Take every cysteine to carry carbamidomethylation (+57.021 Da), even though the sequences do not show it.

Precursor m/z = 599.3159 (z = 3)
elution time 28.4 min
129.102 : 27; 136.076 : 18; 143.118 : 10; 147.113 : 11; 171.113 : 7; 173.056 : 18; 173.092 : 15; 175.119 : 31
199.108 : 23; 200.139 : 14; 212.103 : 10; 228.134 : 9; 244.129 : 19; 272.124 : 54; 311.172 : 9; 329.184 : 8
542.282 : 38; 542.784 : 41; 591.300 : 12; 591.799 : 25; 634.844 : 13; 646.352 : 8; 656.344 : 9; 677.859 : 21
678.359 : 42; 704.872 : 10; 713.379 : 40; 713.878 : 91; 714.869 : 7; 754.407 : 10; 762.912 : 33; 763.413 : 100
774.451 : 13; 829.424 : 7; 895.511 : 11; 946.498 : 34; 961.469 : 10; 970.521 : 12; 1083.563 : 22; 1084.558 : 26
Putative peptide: DGVVASAIHGDKTQIER
Estimated probability: 99%
PTMs: none
Chemical formula: C75H126N24O27
Calculated monoisotopic mass: 1794.9224 Da
Mass error: +1.9 ppm
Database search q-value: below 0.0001
Measured neutral mass: 1794.926 Da
Fragment annotation: b2 at 173.056, y1 at 175.119, a3 at 244.129, b3 at 272.124, internal-VASA at 329.184, y9++ at 542.282, y9++ 13C at 542.784, y5 at 646.352, y12++ at 677.859, b8 at 713.379, y14++ at 762.912, y6 at 774.451, y8 at 946.498, y9 at 1083.563, y9 13C at 1084.558

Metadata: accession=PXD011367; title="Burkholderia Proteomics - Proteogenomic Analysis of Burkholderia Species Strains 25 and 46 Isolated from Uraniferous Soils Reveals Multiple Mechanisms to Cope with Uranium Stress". The specimen is from Burkholderia sp. H5.7(2011). Sample conditions: strain: SRS-46; genome: SAMN08567954; material: cells; treatment: untreated (no uranium); dose: 0 µM uranium; time: 1 day; medium: 4 M medium with 0.04% yeast extract. Protease: trypsin. The mass spectrometer was Q Exactive.